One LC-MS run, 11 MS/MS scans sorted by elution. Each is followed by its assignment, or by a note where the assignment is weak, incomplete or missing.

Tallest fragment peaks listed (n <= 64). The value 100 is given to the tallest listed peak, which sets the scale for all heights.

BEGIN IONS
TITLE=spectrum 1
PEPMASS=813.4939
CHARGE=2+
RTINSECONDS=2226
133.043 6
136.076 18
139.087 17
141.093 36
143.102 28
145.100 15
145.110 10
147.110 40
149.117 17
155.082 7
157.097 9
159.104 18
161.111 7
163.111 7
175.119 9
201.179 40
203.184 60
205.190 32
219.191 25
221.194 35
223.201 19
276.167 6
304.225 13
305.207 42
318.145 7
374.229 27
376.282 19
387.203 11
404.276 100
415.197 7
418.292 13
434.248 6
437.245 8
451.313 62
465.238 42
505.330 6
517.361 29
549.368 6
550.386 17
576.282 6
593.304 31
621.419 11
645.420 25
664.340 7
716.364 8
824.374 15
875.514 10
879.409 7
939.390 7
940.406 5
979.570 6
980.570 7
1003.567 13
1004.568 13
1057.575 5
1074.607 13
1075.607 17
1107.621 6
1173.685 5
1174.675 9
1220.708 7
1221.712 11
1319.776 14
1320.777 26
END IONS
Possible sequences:
  (+304.21)-VLQTEQAVK(+304.21) picked at isotope +2 (confidence 0.99)
Modifications: an iTRAQ 8-plex tag on the N-terminus and an iTRAQ 8-plex tag on K9
Calculated monoisotopic mass: 1622.9817 Da
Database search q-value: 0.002
Protein match: Mth938 domain-containing protein (AAMDC, A0A4X1U924)
Ion assignments:
y(1)	451.31
y(2)	550.39
y(3)	621.42
y(6)	979.57
y(7)	1107.62
y(8)	1220.71
b(1)	404.28
b(2)	517.36
b(3)	645.42
b(5)	875.51
b(6)	1003.57
b(7)	1074.61
b(8)	1173.69
b(7)-NH3	1057.58
a(1)	376.28
y(6) M+1	980.57
b(6) M+1	1004.57
b(7) M+1	1075.61
y(8) M+1	1221.71

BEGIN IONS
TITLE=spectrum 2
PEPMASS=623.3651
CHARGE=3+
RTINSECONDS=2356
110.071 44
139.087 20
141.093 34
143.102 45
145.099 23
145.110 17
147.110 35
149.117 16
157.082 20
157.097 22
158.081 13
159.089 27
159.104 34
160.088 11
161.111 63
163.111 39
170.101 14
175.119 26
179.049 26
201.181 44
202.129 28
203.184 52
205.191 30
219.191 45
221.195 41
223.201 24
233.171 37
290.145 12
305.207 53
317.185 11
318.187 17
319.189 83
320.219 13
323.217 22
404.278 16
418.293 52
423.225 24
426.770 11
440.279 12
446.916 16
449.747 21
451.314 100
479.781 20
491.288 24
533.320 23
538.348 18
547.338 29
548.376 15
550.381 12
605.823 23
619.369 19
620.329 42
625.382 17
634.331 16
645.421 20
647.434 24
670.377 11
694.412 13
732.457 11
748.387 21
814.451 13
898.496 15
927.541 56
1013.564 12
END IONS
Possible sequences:
  (+304.21)-LDHLDPPQPPK(+304.21) picked at isotope +3 (confidence 0.99)
Modifications: an iTRAQ 8-plex tag on the N-terminus and an iTRAQ 8-plex tag on K11
Calculated monoisotopic mass: 1864.0668 Da
Ion assignments:
y(1)	451.31
y(2)	548.38
y(3)	645.42
y(3)++	323.22
b(1)	418.29
b(2)	533.32
b(3)	670.38
b(5)	898.50
b(5)++	449.75
imm. H	110.07

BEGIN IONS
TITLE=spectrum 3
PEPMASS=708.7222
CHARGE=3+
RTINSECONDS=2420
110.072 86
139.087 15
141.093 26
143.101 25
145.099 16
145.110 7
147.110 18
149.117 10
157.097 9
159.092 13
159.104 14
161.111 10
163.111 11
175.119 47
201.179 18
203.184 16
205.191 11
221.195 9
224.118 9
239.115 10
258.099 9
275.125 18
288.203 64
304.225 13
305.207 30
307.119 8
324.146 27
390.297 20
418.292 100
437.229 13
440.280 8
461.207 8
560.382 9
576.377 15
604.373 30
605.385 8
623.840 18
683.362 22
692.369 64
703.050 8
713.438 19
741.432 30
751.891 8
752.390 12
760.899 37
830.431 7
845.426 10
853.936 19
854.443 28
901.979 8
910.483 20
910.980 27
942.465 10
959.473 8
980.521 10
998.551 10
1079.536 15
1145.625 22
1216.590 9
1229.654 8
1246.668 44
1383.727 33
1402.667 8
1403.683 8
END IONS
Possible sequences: no peptide assigned

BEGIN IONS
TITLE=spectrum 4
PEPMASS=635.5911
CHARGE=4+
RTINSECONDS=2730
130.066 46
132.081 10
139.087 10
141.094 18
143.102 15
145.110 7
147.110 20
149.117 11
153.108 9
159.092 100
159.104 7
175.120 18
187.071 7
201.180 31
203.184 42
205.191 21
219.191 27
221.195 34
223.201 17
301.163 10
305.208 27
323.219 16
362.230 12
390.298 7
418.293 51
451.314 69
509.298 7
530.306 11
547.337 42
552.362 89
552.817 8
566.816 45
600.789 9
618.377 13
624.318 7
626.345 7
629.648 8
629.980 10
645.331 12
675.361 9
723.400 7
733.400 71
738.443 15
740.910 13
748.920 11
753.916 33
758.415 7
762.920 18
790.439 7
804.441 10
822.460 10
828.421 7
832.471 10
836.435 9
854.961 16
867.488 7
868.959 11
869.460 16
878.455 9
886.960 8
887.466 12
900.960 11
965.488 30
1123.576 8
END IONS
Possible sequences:
  (+304.21)-LEADVSGRPPPTM(+15.99)EWTK(+304.21) picked at isotope +1 (confidence 0.95)
Modifications: an iTRAQ 8-plex tag on the N-terminus, oxidation on M13 and an iTRAQ 8-plex tag on K17
Calculated monoisotopic mass: 2537.3409 Da
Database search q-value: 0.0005
Ion assignments:
y(1)	451.31
y(2)	552.36
y(3)	738.44
y(4)	867.49
b(1)	418.29
b(2)	547.34
b(3)	618.38
b(4)	733.40
b(5)	832.47
b(8)++	566.82
b(12)++	762.92
b(13)++	836.44
b(14)++	900.96
b(12)-H2O++	753.92
a(1)	390.30
internal AD	187.07
internal SGR	301.16
imm. W	159.09

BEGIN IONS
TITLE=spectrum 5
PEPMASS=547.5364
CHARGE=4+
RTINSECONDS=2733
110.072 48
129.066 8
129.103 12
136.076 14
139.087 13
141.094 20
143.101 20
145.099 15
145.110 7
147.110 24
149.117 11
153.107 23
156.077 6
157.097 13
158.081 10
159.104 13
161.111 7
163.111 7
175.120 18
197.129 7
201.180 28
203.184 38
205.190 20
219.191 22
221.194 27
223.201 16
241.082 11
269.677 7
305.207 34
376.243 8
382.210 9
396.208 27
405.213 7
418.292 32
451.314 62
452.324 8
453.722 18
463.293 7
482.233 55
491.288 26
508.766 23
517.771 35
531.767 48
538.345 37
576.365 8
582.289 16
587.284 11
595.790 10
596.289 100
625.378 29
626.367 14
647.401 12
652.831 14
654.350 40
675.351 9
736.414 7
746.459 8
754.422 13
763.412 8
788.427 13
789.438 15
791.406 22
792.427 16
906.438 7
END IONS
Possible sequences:
  (+304.21)-WYHN(+0.98)GVELQESSK(+304.21) picked at isotope +1 (confidence 0.90)
Modifications: an iTRAQ 8-plex tag on the N-terminus, deamidation on N4 and an iTRAQ 8-plex tag on K13
Calculated monoisotopic mass: 2185.1265 Da
Ion assignments:
y(1)	451.31
y(2)	538.35
y(2)++	269.68
y(3)	625.38
y(4)	754.42
b(1)	491.29
b(2)	654.35
b(3)	791.41
b(3)++	396.21
b(4)	906.44
b(4)++	453.72
b(5)++	482.23
b(6)++	531.77
b(7)++	596.29
b(8)++	652.83
y(4)-H2O	736.41
b(7)-H2O++	587.28
a(1)	463.29
a(3)	763.41
internal GV-CO	129.10
internal GV	157.10
imm. H	110.07
imm. Y	136.08

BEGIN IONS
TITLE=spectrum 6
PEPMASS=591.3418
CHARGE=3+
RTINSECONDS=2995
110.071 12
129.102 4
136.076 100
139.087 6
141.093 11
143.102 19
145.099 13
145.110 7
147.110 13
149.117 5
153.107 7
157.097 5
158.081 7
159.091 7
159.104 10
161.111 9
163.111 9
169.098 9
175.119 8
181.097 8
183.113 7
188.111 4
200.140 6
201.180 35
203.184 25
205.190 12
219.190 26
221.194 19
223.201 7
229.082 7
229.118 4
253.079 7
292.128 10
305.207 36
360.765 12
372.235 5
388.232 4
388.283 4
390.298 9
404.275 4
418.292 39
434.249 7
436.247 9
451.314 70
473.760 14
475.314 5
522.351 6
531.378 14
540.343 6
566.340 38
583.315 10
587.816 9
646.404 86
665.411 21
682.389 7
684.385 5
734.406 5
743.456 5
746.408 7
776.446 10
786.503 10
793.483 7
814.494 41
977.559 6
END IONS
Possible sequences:
  (+304.21)-ILDPAYQVDK(+304.21) picked at isotope +2 (confidence 0.65)
  (+304.21)-ILDPAYQ(+0.98)VDK(+304.21) picked at isotope +1 (confidence 0.35)
Either deamidation, or the instrument picked a heavier isotope.
Ion assignments (best match):
y(1)	451.31
y(2)	566.34
y(3)	665.41
b(1)	418.29
b(2)	531.38
b(3)	646.40
b(4)	743.46
b(5)	814.49
b(6)	977.56
y(4)-NH3	776.45
y(4)-H2O++	388.23
a(1)	390.30
a(5)	786.50
internal PA	169.10
internal LD	229.12
internal YQ	292.13
imm. Y	136.08

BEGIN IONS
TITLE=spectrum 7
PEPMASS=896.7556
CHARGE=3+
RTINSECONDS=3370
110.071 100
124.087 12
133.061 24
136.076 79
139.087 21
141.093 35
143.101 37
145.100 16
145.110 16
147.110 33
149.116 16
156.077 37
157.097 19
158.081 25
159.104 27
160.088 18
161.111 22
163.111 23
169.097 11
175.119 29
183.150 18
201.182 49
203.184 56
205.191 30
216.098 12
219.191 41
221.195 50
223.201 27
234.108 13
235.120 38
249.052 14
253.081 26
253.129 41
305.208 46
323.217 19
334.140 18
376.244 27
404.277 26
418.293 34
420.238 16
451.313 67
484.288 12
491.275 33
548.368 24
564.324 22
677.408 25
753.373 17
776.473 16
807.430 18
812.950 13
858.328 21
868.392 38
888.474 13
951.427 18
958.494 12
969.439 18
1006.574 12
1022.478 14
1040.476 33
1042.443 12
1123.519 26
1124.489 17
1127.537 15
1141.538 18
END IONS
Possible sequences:
  (+304.21)-ADFDDTATYSAVATNVHGQVSTN (confidence 0.90)
Modifications: an iTRAQ 8-plex tag on the N-terminus
Calculated monoisotopic mass: 2687.2618 Da
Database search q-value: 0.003
Ion assignments:
y(1)	133.06
y(2)	234.11
y(11)	1127.54
b(1)	376.24
b(2)	491.28
b(4)	753.37
b(5)	868.39
b(6)	969.44
b(7)	1040.48
b(8)	1141.54
y(2)-H2O	216.10
b(6)-H2O	951.43
b(7)-H2O	1022.48
b(8)-H2O	1123.52
imm. H	110.07
imm. Y	136.08

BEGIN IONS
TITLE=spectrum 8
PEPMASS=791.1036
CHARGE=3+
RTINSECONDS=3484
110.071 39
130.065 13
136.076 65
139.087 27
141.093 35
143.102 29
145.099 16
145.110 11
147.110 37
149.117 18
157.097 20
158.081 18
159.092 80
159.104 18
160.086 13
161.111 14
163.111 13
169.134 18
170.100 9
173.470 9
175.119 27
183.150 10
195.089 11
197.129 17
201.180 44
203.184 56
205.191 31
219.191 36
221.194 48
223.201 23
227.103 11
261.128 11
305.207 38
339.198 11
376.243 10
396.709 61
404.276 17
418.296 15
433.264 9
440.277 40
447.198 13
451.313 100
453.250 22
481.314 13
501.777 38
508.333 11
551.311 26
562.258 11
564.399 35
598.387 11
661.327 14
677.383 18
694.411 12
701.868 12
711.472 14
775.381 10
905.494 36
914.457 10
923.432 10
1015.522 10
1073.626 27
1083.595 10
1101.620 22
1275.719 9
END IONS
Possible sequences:
  (+304.21)-RTDDIPVWDQEFLK(+304.21) picked at isotope +1 (confidence 0.99)
Modifications: an iTRAQ 8-plex tag on the N-terminus and an iTRAQ 8-plex tag on K14
Calculated monoisotopic mass: 2369.2841 Da
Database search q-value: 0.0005
Protein match: S-phase kinase-associated protein 1 (SKP1, A0A8D1KG90)
Ion assignments:
y(1)	451.31
y(2)	564.40
y(3)	711.47
y(6)	1083.60
b(3)	677.38
b(3)++	339.20
b(4)++	396.71
b(5)	905.49
b(5)++	453.25
b(6)++	501.78
b(7)	1101.62
b(7)++	551.31
b(9)++	701.87
b(4)-NH3	775.38
a(7)	1073.63
imm. W	159.09

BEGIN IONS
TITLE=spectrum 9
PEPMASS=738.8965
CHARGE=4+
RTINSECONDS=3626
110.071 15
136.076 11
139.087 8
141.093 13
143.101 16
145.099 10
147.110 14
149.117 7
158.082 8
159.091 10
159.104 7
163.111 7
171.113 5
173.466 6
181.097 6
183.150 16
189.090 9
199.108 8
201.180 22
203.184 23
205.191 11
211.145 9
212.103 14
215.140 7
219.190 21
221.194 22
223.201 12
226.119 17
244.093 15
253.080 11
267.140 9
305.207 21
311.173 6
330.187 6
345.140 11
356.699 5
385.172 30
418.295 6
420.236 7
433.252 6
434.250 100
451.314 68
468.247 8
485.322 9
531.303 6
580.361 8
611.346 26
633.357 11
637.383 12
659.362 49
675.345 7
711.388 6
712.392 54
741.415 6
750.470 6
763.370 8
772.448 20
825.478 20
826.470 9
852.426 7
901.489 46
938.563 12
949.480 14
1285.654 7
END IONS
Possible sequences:
  (+304.21)-EPQIEPTADLTGITN(+0.98)QLITC(+57.02)K(+304.21) picked at isotope +1 (confidence 0.60)
  (+304.21)-EPQIEPTADLTGITNQLITC(+57.02)K(+304.21) picked at isotope +2 (confidence 0.15)
  (+304.21)-EPQIEPTADLTGITNQ(+0.98)LITC(+57.02)K(+304.21) picked at isotope +1 (confidence 0.15)
Either deamidation, or the instrument picked a heavier isotope.
Ion assignments (best match):
y(1)	451.31
y(2)	611.35
y(3)	712.39
y(3)++	356.70
y(4)	825.48
y(5)	938.56
b(1)	434.25
b(2)	531.30
b(3)	659.36
b(4)	772.45
b(5)	901.49
b(9)	1285.65
internal GI	171.11
internal PT-H2O	181.10
internal PT	199.11
internal LT	215.14
internal PQ	226.12
internal N(+0.98)Q	244.09
internal TN(+0.98)Q	345.14
internal PTAD	385.17

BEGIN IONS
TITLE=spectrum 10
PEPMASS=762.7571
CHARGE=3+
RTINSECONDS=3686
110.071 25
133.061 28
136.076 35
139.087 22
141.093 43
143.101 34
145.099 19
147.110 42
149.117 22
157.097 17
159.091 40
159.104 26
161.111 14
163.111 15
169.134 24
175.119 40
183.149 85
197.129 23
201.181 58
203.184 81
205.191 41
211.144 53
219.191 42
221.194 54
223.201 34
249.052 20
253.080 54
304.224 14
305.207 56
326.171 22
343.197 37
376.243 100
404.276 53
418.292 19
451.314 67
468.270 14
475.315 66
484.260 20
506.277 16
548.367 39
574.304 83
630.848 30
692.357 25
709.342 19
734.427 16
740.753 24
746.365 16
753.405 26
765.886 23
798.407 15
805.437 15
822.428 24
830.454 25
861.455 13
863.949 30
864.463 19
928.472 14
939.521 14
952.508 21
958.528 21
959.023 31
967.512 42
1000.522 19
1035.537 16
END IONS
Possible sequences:
  (+304.21)-AVYDK(+304.21)M(+15.99)FLWMVTR picked at isotope +2 (confidence 0.99)
Modifications: an iTRAQ 8-plex tag on the N-terminus, an iTRAQ 8-plex tag on K5 and oxidation on M6
Calculated monoisotopic mass: 2283.2369 Da
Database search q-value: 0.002
Ion assignments:
y(1)	175.12
y(4)	506.28
y(5)	692.36
y(6)	805.44
y(7)	952.51
b(1)	376.24
b(2)	475.32
b(4)	753.41
y(8)-CH4SO	1035.54
precursor-CH4SO+++	740.75
imm. Y	136.08
imm. W	159.09

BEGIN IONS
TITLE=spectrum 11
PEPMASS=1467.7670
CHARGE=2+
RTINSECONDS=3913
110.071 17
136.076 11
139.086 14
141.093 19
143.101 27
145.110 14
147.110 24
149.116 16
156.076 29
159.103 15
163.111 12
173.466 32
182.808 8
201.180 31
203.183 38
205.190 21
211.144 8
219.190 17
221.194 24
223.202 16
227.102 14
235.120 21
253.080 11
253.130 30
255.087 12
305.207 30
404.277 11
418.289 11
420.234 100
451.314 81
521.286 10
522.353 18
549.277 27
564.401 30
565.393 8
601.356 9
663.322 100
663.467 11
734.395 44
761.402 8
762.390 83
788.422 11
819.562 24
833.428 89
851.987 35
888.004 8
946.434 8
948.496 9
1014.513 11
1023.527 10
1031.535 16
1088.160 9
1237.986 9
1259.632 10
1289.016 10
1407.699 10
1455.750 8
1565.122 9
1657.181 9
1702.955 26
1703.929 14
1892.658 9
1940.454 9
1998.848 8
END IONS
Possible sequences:
  (+304.21)-DENVAPTVEFGPEYFDGVVIK(+304.21) picked at isotope +1 (confidence 0.99)
Modifications: an iTRAQ 8-plex tag on the N-terminus and an iTRAQ 8-plex tag on K21
Calculated monoisotopic mass: 2932.5320 Da
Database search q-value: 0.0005
Ion assignments:
y(1)	451.31
y(2)	564.40
y(3)	663.47
y(5)	819.56
b(1)	420.23
b(2)	549.28
b(3)	663.32
b(4)	762.39
b(5)	833.43
b(7)	1031.54
b(9)	1259.63
b(7)-NH3	1014.51
a(2)	521.29
a(4)	734.40
internal PE	227.10
imm. Y	136.08

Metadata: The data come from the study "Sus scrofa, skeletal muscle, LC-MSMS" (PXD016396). Taxon: Sus scrofa domesticus. Experimental condition: run type: fraction series; strain: Duroc x Landrace x Large White crossbred; material: longissimus dorsi skeletal muscle; multiplexed diets: control (1.31% lysine), lysine deficiency (0.83% lysine), lysine rescue, pooled reference; fraction: 12. Peptides were produced with trypsin as the protease. Which instrument and fragmentation? Orbitrap Fusion and HCD.